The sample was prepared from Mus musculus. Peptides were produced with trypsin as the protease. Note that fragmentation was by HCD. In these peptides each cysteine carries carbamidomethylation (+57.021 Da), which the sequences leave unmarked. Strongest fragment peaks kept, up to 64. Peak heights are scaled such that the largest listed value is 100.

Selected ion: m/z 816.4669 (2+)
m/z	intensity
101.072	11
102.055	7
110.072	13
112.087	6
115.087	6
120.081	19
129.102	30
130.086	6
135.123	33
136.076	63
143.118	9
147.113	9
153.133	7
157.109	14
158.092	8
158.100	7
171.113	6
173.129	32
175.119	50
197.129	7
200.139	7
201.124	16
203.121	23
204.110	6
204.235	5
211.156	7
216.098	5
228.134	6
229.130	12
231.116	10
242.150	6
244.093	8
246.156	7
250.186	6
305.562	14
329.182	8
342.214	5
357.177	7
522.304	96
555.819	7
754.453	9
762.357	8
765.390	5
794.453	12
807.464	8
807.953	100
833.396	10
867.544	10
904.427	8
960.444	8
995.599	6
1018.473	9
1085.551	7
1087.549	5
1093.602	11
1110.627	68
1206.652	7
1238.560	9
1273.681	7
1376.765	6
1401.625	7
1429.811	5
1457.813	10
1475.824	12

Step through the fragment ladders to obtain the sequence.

The uncharged mass of the precursor at m/z 816.4669 (2+) is 1630.919 Da.

y ions in order from the C-terminus, measured from water plus a proton (19.018):
y1 175.119: +156.101 = R
y2 246.156: +71.037 = A
y4 522.304: +276.148 = a gap that fits L/I + Y (order open)
y6 765.390: +243.086 = a gap that fits D + Q, or E + N, or G + W (order open)
y ion 1206.652: +441.262 = an unresolved gap
y ion 1376.765: +170.113 = a gap that fits A + V, or G + L/I (order open)
y ion 1475.824: +99.059 = V
Subtracting the last y ion from MH+: 156.10 = R

From the N-terminus, the b series, with one proton (1.007) as its origin:
b ion 754.453: +753.446 = an unresolved gap
b ion 867.544: +113.091 = L/I
b ion 995.599: +128.055 = Q
b ion 1110.627: +115.028 = D
b ion 1273.681: +163.054 = Y
b ion 1457.813: +184.132 = a gap that fits A + L/I (order open)
Last b ion to MH+ minus water: 156.10 = R

Joining the ladders at b 754.453 and y 1206.652: 328.17 = an unresolved gap
Joining the ladders at b 1273.681 and y 246.156: 113.10 = L/I

Partial sequence: RV(170.113 Da)(328.17 Da)LQDYLAR. I and L are not distinguished.

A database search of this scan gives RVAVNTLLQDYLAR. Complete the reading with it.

The gap of 170.113 is AV, calculated 170.106.
The gap of 328.17 is NTL, calculated 328.175.
Total: 1630.915 Da calculated, 1630.919 Da from the precursor.

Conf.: 0.99
Annotated peaks:
101.072 → Imm-Q
112.087 → Imm-R-NH3
136.076 → Imm-Y
143.118 → internal VA-CO
157.109 → y1-H2O
158.092 → y1-NH3
171.113 → internal VA
175.119 → y1
216.098 → internal NT
229.130 → y2-NH3
242.150 → internal LQ
244.093 → internal QD
246.156 → y2
329.182 → internal NTL
342.214 → y3-NH3
357.177 → internal LQD
522.304 → y4
555.819 → b10 2+
754.453 → b7
765.390 → y6
807.464 → precursor-H2O 2+
807.953 → precursor-NH3 2+
867.544 → b8
995.599 → b9
1093.602 → b10-NH3
1110.627 → b10
1206.652 → y10
1273.681 → b11
1376.765 → y12
1429.811 → a13
1457.813 → b13
1475.824 → y13